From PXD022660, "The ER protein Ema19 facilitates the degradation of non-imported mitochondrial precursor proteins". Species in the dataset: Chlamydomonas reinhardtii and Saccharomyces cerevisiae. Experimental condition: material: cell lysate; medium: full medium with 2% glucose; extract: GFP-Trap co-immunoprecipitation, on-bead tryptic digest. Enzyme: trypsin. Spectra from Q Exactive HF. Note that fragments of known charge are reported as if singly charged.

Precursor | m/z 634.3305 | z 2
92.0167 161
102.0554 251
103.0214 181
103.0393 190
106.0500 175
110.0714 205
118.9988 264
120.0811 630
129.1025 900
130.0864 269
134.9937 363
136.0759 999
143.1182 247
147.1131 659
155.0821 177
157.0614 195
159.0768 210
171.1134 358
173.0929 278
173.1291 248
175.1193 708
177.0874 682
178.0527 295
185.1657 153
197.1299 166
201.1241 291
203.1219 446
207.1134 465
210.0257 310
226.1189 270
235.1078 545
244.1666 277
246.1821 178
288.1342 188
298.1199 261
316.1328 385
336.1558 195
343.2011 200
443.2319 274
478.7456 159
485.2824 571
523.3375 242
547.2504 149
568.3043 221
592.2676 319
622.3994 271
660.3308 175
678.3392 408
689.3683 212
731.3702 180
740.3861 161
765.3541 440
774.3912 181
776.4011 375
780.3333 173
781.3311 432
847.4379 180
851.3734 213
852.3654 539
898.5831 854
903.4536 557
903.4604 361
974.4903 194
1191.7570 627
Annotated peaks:
ion	m/z
immonium Y	136.0759
y2	177.0874
b2	235.1078
a2	207.1134
b10-H2O	903.4604
y2-H2O	159.0768
b3	336.1558
b11-H2O	974.4903
b8-H2O	731.3702
b7-H2O	660.3308
y1	106.0500
b6-H2O	547.2504
Putative peptide: YATASAIAATAVAS, good, 85%
Molecular formula: C55H90N14O20
Explained intensity: 20%
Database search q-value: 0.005
Measured neutral mass: 1266.646 Da
Peptide ends: one end was not made by the enzyme
Residues whose order the peaks leave open: Y1-A2, A4-V12